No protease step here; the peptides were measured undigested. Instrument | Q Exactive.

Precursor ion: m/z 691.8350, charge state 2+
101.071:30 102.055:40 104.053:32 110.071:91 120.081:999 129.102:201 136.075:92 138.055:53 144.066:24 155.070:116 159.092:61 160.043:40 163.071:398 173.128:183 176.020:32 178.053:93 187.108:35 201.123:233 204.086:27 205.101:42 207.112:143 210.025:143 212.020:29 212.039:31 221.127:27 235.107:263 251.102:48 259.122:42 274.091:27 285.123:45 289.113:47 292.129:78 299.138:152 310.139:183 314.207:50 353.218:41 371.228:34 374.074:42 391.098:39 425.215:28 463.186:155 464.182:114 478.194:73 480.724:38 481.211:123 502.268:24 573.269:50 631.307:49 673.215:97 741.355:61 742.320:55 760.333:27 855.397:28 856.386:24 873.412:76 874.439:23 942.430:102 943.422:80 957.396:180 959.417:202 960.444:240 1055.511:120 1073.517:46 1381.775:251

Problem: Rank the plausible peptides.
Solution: SLLGMEGANSIFSG (0.99)

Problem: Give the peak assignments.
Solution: {"E immonium": 102.055, "M immonium": 104.053, "F immonium": 120.081, "y2": 163.071, "a2": 173.128, "b2": 201.123, "internal FS-CO": 207.112, "internal FS": 235.107, "y3-H2O": 292.129, "y3": 310.139, "b3": 314.207, "b4-H2O": 353.218, "b4": 371.228, "b5": 502.268, "b6": 631.307, "b8-H2O": 741.355, "b9-H2O": 855.397, "b9-NH3": 856.386, "b9": 873.412, "b10-H2O": 942.430, "b10-NH3": 943.422, "b10": 960.444, "b11-H2O": 1055.511, "b11": 1073.517}